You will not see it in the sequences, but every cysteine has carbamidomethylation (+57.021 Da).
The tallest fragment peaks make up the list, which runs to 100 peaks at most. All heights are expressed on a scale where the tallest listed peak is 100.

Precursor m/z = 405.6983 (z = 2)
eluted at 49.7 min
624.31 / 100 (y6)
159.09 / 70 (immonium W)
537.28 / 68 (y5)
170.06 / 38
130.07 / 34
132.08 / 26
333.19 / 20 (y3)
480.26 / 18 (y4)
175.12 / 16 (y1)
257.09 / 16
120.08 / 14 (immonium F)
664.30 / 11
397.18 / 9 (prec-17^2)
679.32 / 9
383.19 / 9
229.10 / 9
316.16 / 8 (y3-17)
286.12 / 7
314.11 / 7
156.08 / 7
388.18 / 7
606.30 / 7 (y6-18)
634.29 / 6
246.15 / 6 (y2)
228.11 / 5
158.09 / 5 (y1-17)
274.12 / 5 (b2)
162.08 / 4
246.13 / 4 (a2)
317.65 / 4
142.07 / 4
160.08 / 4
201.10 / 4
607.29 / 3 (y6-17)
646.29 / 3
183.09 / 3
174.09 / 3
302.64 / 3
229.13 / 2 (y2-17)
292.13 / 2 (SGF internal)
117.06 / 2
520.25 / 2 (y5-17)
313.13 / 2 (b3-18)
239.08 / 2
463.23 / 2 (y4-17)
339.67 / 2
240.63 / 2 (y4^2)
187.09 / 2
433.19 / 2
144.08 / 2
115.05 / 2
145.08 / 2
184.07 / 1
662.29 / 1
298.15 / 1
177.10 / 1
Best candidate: WSGFSAR
Conf.: secure
Other contenders: none in contention
PTMs: none
Elemental formula: C37H51N11O10
Calculated monoisotopic mass: 809.3820 Da
Precursor mass error: +0.0 ppm
Bond coverage: 6 of 6
Residues the ladder does not order: none

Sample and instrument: The sample was obtained from Homo sapiens. The experiment used HCD for fragmentation.